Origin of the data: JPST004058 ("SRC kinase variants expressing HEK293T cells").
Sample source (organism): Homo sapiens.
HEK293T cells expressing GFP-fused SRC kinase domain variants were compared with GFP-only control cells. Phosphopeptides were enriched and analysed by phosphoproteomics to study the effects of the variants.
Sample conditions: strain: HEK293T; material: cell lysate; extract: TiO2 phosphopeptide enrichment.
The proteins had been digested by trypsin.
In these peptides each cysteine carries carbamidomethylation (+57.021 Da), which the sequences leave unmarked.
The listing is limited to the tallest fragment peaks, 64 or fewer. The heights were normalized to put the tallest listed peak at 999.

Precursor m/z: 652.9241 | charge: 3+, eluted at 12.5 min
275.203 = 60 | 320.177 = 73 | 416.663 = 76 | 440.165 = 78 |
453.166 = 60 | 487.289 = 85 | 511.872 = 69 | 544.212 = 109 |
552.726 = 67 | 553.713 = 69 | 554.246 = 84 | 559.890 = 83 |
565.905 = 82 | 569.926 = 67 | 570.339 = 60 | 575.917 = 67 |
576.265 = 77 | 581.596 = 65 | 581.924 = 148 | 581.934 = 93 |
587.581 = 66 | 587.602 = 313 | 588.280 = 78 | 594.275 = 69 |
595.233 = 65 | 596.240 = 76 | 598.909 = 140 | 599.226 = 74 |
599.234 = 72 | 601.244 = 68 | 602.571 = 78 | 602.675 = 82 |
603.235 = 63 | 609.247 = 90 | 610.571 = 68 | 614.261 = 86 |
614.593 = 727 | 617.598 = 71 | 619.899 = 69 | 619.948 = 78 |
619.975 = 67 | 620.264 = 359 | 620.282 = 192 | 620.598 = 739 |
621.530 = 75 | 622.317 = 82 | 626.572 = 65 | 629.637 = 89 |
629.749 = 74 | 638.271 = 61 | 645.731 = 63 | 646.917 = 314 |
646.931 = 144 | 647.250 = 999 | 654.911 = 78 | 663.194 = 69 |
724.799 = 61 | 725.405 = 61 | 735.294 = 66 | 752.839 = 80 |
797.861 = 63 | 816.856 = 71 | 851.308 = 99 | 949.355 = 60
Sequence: no confident match